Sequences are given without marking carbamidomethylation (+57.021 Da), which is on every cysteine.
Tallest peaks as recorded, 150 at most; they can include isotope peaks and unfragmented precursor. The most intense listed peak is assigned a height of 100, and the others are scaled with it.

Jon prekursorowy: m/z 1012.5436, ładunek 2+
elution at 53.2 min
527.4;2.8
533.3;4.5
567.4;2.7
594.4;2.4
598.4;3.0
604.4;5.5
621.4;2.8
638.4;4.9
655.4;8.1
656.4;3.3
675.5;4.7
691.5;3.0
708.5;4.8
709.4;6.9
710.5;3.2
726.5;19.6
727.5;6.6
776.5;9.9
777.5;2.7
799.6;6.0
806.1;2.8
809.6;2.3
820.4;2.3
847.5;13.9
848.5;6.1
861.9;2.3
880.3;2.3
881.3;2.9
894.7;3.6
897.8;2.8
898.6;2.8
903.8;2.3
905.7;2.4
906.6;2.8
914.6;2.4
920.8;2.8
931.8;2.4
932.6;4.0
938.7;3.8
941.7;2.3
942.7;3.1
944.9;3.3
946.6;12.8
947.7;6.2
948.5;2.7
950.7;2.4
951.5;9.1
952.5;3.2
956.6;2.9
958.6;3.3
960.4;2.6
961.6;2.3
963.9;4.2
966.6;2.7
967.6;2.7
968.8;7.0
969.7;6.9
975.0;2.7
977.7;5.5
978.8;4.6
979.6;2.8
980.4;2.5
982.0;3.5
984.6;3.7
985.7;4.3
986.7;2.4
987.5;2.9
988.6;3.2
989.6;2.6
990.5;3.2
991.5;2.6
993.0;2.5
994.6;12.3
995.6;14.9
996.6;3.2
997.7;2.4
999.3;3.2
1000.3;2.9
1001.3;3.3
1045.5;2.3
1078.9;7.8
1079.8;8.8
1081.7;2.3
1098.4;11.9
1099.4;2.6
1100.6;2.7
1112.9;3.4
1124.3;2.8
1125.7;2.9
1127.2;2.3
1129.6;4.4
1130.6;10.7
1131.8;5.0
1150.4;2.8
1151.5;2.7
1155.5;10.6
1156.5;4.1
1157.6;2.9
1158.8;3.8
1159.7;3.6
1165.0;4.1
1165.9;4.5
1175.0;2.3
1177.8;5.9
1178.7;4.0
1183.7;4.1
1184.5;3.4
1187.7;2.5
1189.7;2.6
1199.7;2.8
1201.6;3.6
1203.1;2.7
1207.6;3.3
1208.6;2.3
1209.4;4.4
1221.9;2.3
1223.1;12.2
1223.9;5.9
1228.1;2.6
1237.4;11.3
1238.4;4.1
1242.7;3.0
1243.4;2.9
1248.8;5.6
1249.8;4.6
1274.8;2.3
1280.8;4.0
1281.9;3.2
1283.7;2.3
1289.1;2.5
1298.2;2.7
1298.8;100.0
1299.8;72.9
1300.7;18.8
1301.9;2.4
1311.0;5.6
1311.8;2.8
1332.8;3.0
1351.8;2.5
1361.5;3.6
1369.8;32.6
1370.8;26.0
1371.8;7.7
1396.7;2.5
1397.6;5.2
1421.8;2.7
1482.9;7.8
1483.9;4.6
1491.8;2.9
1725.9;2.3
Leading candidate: AQVDQLAPALAVATAASAEAR
Confidence: 99%
Not ruled out: none close
Mods: none
Molecular formula: C86H146N26O30
Theoretical neutral mass: 2023.0698 Da
Precursor mass error: +1.4 ppm
Share of listed intensity explained: 47%
Cleavages seen: 10 of 20
Protein: Ankyrin repeat domain-containing protein 54 (CHLRE_16g682450v5, A0A2K3CUY8)
Position in protein: 327-347
Organism: Chlamydomonas reinhardtii
Peak identities: 533.3 is y5, 604.4 is y6, 638.4 is b6-NH3, 655.4 is b6, 656.4 is b6 isotope, 675.5 is y7, 708.5 is b7-H2O, 709.4 is b7-NH3, 710.5 is b7-NH3 isotope, 726.5 is b7, 727.5 is b7 isotope, 776.5 is y8, 777.5 is y8 isotope, 847.5 is y9, 848.5 is y9 isotope, 946.6 is y10, 947.7 is y10 isotope, 1130.6 is y12, 1177.8 is b12, 1178.7 is b12 isotope, 1248.8 is b13, 1249.8 is b13 isotope, 1280.8 is y14-H2O, 1298.8 is y14, 1299.8 is y14 isotope, 1332.8 is b14-NH3, 1351.8 is y15-H2O, 1369.8 is y15, 1370.8 is y15 isotope, 1482.9 is y16, 1483.9 is y16 isotope, 1491.8 is b16

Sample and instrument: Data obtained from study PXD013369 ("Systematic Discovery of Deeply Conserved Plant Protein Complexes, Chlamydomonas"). Sample: Chlamydomonas reinhardtii. Digestion protease: trypsin. Fragmentation | CID. Fragment tolerance: 0.5 m/z.